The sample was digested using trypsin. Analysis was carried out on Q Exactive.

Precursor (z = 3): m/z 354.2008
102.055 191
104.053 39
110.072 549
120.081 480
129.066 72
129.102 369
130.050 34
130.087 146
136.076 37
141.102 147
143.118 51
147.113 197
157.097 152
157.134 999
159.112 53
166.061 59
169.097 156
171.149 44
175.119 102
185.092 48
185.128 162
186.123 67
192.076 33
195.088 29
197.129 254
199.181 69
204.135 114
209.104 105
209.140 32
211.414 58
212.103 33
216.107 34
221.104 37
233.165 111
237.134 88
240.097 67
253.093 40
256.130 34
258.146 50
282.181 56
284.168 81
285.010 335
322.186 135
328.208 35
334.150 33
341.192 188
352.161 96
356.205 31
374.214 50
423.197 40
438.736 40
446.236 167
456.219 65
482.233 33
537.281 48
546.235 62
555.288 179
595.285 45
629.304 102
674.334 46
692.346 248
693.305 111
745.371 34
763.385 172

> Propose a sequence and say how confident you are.
AIIAHVDHGK [99%]

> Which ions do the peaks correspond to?
147.113 y1 | 204.135 y2 | 341.192 y3 | 456.219 y4 | 555.288 y5 | 692.346 y6 | 763.385 y7 | 438.736 y8 2+ | 185.128 b2 | 129.102 y1-H2O | 130.087 y1-NH3 | 186.123 y2-H2O | 537.281 y5-H2O | 674.334 y6-H2O | 745.371 y7-H2O | 157.134 a2 | 195.088 internal HG | 209.104 internal AH | 209.140 internal HV-CO | 237.134 internal HV | 253.093 internal DH | 322.186 internal IAH | 352.161 internal HVD | 423.197 internal AHVD | 110.072 immonium H

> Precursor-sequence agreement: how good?
The computed m/z is 354.2015; the error is therefore -1.8 ppm.

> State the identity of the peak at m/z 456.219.
mz=456.219; ion=y4; description=the last 4 residues (DHGK), charge 1+